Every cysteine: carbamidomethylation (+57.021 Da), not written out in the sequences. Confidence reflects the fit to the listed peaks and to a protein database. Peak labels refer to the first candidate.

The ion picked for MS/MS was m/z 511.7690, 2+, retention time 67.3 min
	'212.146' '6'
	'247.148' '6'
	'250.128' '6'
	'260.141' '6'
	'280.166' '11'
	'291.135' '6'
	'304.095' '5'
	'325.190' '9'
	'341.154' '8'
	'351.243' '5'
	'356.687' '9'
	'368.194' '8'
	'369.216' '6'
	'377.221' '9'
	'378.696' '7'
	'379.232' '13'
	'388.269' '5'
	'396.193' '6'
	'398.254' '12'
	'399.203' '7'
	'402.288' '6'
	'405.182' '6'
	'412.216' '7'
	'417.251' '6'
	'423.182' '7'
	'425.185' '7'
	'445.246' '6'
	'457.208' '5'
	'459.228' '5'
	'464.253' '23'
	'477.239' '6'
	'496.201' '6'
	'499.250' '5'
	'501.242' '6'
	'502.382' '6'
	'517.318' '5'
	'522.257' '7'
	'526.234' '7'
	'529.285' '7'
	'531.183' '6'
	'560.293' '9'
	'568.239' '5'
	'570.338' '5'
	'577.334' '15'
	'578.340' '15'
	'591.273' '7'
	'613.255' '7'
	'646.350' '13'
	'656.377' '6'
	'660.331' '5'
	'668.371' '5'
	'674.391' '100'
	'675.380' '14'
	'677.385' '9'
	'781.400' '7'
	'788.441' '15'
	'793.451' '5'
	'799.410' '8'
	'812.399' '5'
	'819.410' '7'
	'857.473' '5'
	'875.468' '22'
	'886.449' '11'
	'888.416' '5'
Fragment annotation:
| m/z | ion |
|---|---|
| 260.14 | y2-H2O |
| 280.17 | y5-H2O²⁺ |
| 325.19 | internal-NPL |
| 377.22 | y3 |
| 412.22 | internal-SNPL |
| 464.25 | y4 |
| 577.33 | y5 |
| 656.38 | y6-H2O |
| 674.39 | y6 |
| 788.44 | y7 |
| 875.47 | y8 |
ID: FSNPLSVMK (prob. 0.99)
Modified residues: none; Calculated monoisotopic mass: 1021.5267 Da; Error: -3.1 ppm; Explained intensity: 37%; Bond coverage: 6 of 8; Protein match: PX domain-containing protein C1450.12 (SPCC1450.12, Q9Y7N9); Order taken from the database: V7-K9

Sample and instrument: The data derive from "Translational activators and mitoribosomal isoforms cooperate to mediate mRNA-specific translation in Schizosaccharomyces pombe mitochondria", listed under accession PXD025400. Taxonomy: Schizosaccharomyces pombe 927. Conditions of this sample: material: mitochondria; extract: anti-cMyc immunoprecipitate. Digestion protease: trypsin. The instrument in this experiment was timsTOF Pro.